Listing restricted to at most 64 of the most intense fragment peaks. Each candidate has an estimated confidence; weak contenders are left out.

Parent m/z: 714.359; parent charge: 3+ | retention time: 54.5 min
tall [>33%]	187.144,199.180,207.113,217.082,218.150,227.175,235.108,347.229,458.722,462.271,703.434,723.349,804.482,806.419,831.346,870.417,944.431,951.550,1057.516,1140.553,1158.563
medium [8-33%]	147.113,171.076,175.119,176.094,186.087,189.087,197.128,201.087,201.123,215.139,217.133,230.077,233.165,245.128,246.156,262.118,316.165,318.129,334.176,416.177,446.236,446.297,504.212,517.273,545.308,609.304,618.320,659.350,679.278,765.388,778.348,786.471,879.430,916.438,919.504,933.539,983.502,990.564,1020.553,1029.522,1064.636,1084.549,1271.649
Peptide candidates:
#1 TDEEARELLTLFNM[Oxidation]PFAK [0.99]
Calculated monoisotopic mass: 2140.0511 Da
Share of listed intensity explained: 45%
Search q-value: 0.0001
Source protein: Large ribosomal subunit protein uL5 (rplE, C7GCZ3)
Position in protein: 162-179
Stretches of unproven order: T1-D2, E3-E7, P15-F16
Peaks accounted for:
mz,ion
147.113,y1
189.087,a2
201.123,y2-NH3
217.082,b2
218.150,y2
316.165,internal-PFA
318.129,a3
416.177,b7^2
462.271,y4
545.308,y5-CH4SO
609.304,y5
659.350,y6-CH4SO
723.349,y6
806.419,y7-CH4SO
831.346,b7
870.417,y7
916.438,a8
919.504,y8-CH4SO
944.431,b8
983.502,y8
1020.553,y9-CH4SO
1029.522,a9
1057.516,b9
1084.549,y9
1140.553,b10-H2O
1158.563,b10
1271.649,b11
Probable co-eluting peptide: IITTDFAEGQIFTGTVVSIK (3+), giving b2 227.175, y3 347.229, y4 446.297, y7 703.434, y8 804.482, y9 951.550, y10 1064.636

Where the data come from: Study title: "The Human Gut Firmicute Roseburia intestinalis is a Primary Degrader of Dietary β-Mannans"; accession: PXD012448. Organism: Roseburia intestinalis L1-82. Sample details: strain: L1-82; genome: PRJNA30005; medium: YCFA with 0.5% glucose; time: mid-exponential phase. The enzyme used for digestion was trypsin. The instrument in this experiment was Q Exactive; ions were fragmented by HCD.